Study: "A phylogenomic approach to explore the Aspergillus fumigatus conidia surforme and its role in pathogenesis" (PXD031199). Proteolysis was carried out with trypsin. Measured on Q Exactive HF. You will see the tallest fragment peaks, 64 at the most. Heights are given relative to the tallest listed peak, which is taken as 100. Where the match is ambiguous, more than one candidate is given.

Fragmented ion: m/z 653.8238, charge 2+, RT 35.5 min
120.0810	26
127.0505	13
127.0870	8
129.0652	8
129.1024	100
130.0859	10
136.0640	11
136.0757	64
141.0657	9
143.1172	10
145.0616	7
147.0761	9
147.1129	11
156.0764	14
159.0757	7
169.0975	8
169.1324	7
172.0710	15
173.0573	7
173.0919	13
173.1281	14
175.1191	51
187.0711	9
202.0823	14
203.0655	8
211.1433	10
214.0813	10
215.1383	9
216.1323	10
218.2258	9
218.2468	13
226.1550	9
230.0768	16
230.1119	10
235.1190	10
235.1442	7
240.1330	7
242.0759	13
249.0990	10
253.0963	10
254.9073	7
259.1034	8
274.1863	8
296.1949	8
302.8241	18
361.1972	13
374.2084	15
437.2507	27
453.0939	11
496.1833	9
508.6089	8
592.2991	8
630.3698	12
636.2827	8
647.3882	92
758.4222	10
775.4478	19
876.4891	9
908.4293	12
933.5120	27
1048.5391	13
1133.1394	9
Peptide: GGGSDGTQPIYVR
Reliability: very high, 99%
Other candidates: none
Modified residues: none | Precursor error: +1.3 ppm | Explained intensity: 39% | Backbone bonds with an ion: 9 of 12
Annotated peaks:
- y1, 175.1191
- y2, 274.1863
- y3, 437.2507
- y5, 647.3882
- y6, 775.4478
- y7, 876.4891
- y8, 933.5120
- y9, 1048.5391
- b3, 172.0710
- b4, 259.1034
- y6-NH3, 758.4222
- int GGS, 202.0823
- int PIY, 374.2084
- Y immonium, 136.0757